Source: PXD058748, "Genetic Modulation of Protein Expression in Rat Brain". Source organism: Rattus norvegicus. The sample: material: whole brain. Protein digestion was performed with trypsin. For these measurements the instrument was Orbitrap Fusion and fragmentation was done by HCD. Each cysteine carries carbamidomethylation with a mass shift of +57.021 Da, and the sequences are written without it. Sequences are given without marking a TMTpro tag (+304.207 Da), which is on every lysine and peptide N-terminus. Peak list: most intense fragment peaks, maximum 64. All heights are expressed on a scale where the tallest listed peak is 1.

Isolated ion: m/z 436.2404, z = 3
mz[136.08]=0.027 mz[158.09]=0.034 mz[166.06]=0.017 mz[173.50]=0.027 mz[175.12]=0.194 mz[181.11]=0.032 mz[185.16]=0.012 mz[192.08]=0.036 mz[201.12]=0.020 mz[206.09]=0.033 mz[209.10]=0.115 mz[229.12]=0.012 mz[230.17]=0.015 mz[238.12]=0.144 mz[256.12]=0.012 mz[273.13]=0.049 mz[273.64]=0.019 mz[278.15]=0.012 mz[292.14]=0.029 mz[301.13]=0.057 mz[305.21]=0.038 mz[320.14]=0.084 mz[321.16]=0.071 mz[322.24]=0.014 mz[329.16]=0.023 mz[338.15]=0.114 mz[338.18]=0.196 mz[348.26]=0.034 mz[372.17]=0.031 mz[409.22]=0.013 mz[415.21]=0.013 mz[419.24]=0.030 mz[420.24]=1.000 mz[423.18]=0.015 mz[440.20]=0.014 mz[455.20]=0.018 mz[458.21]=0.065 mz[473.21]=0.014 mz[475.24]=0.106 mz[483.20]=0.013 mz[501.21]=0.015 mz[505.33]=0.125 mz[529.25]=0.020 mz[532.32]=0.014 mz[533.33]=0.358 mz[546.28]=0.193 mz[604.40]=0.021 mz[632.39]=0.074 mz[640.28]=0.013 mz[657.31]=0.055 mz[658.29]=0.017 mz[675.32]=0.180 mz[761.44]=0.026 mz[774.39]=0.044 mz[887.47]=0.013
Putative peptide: DIVEAHYR
Chance of being right: 99%
Runners-up: none close
Mods: only the fixed ones; Formula: C52[13C]7H92N14[15N]2O17; Theoretical neutral mass: 1305.7002 Da; Precursor error: -0.6 ppm; Share of listed intensity explained: 90%; Bonds covered: 7 of 7
Peak assignments: y1 = 175.12 | y2 = 338.18 | y3 = 475.24 | y3(2+) = 238.12 | y4 = 546.28 | y4(2+) = 273.64 | y5 = 675.32 | y6 = 774.39 | y7 = 887.47 | b1 = 420.24 | b2 = 533.33 | b3 = 632.39 | b4 = 761.44 | y1-17 = 158.09 | y2-17 = 321.16 | y3-17 = 458.21 | y4-17 = 529.25 | y5-18 = 657.31 | y5-17 = 658.29 | y5-18(2+) = 329.16 | a2 = 505.33 | a3 = 604.40 | internal AH-28 = 181.11 | internal VE-28 = 201.12 | internal AH = 209.10 | internal VE = 229.12 | internal HY-28 = 273.13 | internal HY = 301.13 | internal EAH-18 = 320.14 | internal EAH = 338.15 | internal AHY = 372.17 | internal EAHY = 501.21 | immonium Y = 136.08 | intact tag = 305.21